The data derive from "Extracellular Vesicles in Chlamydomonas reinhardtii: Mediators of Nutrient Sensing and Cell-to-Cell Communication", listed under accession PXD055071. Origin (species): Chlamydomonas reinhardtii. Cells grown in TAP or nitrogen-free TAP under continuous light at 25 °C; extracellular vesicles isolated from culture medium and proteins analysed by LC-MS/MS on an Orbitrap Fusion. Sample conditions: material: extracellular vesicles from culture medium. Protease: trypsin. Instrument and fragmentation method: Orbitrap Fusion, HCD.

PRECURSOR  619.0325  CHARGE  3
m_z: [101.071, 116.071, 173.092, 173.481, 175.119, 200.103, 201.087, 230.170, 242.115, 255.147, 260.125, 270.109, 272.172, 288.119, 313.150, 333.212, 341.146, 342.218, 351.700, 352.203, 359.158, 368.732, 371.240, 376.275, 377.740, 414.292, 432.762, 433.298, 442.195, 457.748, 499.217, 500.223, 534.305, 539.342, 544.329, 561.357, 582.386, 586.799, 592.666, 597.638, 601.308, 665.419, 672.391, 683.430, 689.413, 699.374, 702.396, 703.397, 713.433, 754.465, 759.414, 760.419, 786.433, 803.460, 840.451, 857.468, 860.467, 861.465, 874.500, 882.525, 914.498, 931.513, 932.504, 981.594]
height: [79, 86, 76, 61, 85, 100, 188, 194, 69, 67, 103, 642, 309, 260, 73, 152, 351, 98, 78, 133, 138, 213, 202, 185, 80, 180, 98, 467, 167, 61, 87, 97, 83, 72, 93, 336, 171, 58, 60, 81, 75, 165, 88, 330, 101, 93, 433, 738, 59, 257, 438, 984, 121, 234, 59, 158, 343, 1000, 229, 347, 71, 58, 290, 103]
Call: (tmt)-ALPATAQVANQQGK(tmt), very strong
Formula: C75[13C]8H141N21[15N]2O24
Error: +1.5 ppm
Explained intensity: 30%
Cleavages seen: 11 of 13
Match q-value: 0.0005
Protein match: NADH:ubiquinone reductase (non-electrogenic) (CHLRE_19g750547v5, A0A2K3CNE3)
Residues: 525-538
Residues whose order the peaks leave open: A1-L2, P3-A4
Marked peaks:
immonium Q	101.07
intact tag	230.17
y1+	376.28
b2+	414.29
y2+	433.30
y3-NH3+	544.33
y3+	561.36
b4+	582.39
b5-H2O+	665.42
y4-NH3+	672.39
b5+	683.43
y4+	689.41
b6+	754.47
y5-NH3+	786.43
y5+	803.46
y6-NH3+	857.47
y6+	874.50
b7+	882.53
b8+	981.59